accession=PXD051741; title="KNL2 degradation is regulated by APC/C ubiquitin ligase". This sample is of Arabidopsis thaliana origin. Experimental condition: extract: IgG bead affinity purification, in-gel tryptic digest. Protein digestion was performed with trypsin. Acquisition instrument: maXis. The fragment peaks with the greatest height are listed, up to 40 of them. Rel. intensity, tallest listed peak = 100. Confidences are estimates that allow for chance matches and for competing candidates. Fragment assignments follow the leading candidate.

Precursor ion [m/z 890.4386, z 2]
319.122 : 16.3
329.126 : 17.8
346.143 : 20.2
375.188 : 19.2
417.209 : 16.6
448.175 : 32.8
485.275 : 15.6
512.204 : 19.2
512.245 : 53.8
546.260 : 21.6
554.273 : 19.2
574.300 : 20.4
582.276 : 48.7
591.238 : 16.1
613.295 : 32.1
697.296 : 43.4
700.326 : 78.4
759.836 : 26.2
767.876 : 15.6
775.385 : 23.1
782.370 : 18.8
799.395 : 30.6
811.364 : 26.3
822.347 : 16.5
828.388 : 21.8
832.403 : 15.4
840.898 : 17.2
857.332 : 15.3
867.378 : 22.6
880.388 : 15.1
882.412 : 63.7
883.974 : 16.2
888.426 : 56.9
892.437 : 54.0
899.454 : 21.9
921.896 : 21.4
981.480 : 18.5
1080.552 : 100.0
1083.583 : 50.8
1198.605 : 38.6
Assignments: 346.143 b3 | 375.188 y3 | 512.245 y4 | 554.273 a5 | 582.276 b5 | 613.295 y5 | 697.296 b6 | 700.326 y6 | 767.876 b14^2 | 775.385 y14^2 | 782.370 y7-17 | 799.395 y7 | 840.898 y15^2 | 882.412 b8 | 981.480 b9 | 1080.552 b10 | 1083.583 y10 | 1198.605 y11
Candidates:
#1 VMDVHDGKVVSTHEQV 0.99
Theoretical neutral mass: 1778.8621 Da; Error: +0.3 ppm; Matched intensity: 58%; Cleavages seen: 12 of 15; Protein: Keratin, type I cytoskeletal 14 (KRT14, P02533); Position in protein: 452-467; Neutral mass: 1778.863 Da; Peptide ends: one end was not made by the enzyme; Residues whose order the peaks leave open: V4-H5, G7-K8, Q15-V16